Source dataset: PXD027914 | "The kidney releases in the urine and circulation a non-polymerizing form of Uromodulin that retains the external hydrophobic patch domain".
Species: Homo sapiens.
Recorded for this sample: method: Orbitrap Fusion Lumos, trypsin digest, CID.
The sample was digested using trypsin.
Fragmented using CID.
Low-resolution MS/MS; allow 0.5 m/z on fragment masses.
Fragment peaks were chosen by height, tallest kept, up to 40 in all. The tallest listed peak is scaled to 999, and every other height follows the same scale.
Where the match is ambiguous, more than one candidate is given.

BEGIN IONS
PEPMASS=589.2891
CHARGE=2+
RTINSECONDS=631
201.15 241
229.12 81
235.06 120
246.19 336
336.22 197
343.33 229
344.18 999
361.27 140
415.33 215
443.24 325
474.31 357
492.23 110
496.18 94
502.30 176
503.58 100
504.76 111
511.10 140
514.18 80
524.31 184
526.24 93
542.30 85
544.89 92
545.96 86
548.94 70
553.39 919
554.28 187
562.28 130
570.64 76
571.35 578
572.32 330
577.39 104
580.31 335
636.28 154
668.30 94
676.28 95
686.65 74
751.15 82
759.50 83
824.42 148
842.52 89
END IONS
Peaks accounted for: 235.06 y2 +TD; 336.22 y3 +T; 492.23 y5 +GV; 636.28 y7 +GS; 496.18 y10(2+) +KQV; 443.24 b4; 542.30 b5 +V; 842.52 b9; 524.31 b5-H2O; 668.30 b7-H2O; 824.42 b9-H2O; 580.31 prec-H2O(2+)
Proposed sequence: EGKQVGSGVTTD - 99%
Mass error: +1.2 ppm; Explained intensity: 24%; Measured neutral mass: 1176.564 Da